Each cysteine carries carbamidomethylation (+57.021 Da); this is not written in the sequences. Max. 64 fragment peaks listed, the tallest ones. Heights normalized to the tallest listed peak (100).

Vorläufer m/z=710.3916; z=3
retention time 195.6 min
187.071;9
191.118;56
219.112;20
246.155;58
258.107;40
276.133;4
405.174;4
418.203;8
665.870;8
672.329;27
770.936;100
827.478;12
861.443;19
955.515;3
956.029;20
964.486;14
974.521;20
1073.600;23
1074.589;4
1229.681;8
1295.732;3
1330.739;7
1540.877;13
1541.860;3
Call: AFGEALPLTGVVLTKVDGDAR [near certain]
Formula: C95H157N25O30
Precursor error: +0.1 ppm
Bonds covered: 12 of 20
Source protein: Signal recognition particle protein (ffh, Q88MV7)
Protein positions: 235-255
Fragment assignments: 246.155 = y2; 418.203 = y4; 861.443 = y8; 974.521 = y9; 1073.600 = y10; 1229.681 = y12; 1330.739 = y13; 665.870 = y13^2; 1540.877 = y15; 770.936 = y15^2; 827.478 = y16^2; 956.029 = y19^2; 219.112 = b2; 276.133 = b3; 405.174 = b4; 191.118 = a2; 187.071 = GE internal; 258.107 = GEA internal

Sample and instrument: The biological material was derived from Pseudomonas putida KT2440. Experimental condition: strain: PaW85 (KT2440 isogenic); material: whole cells; genotype: wild type; medium: M9 glucose + casamino acids; time: mid-log phase. The sample was digested using trypsin. Analysis was carried out on LTQ Orbitrap XL.